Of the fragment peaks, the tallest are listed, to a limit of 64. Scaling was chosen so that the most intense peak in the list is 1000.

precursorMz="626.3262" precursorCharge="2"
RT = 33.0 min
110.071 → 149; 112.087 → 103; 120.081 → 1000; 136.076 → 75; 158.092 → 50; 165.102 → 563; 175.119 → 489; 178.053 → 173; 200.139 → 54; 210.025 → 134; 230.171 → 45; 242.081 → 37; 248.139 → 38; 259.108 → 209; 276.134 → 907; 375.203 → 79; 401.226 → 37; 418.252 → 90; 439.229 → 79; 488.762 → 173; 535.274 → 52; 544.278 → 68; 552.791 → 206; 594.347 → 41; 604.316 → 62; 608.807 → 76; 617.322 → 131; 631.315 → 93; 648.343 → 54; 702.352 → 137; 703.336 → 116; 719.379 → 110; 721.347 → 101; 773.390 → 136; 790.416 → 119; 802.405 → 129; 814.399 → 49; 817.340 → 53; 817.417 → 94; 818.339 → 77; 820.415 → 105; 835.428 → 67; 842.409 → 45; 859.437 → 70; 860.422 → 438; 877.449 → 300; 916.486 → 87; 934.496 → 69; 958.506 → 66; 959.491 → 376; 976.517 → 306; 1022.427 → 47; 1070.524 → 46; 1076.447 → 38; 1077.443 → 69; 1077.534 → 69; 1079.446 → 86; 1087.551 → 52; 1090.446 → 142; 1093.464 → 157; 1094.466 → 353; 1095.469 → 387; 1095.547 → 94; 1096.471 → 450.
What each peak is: 175.12: y1 +R, 418.25: y3 +SR, 648.34: y5 +TE, 719.38: y6 +A, 790.42: y7 +A, 877.45: y8 +S, 439.23: y8^2, 976.52: y9 +V, 488.76: y9^2, 552.79: y10^2 +Q, 276.13: b2 +FQ, 375.20: b3 +V, 1077.53: b10, 158.09: y1-NH3, 401.23: y3-NH3, 631.32: y5-NH3, 702.35: y6-NH3, 773.39: y7-NH3, 859.44: y8-H2O, 860.42: y8-NH3, 958.51: y9-H2O, 959.49: y9-NH3, 1087.55: y10-NH3, 544.28: y10-NH3^2, 259.11: b2-NH3, 248.14: a2, 617.32: precursor-H2O^2, 112.09: immonium R-NH3, 120.08: immonium F
Interpretation: FQVSAATESRR 99%
Modifications: none
Formula: C52H86N18O18
Share of listed intensity explained: 58%
Protein match: Ankyrin-2 (Ank2, Q8C8R3)
Order taken from the database: T7-E8, S9-R10

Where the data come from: The study covers Acyrthosiphon pisum and Mus musculus. Conditions of this sample: material: tissue membrane protein fraction (pooled TMT mix of six tissues); tmt channels: kidney, heart, brain, liver, brown adipose tissue, white adipose tissue (2 replicates each), tissue mixture; extract: SDC-ACE enriched de-palmitoylated peptides; method: TMTpro labelling, high pH RP fractionation, Orbitrap Exploris 480, HCD; fraction: high pH fraction 04. Digestion was done with trypsin. MS/MS fragmentation: HCD.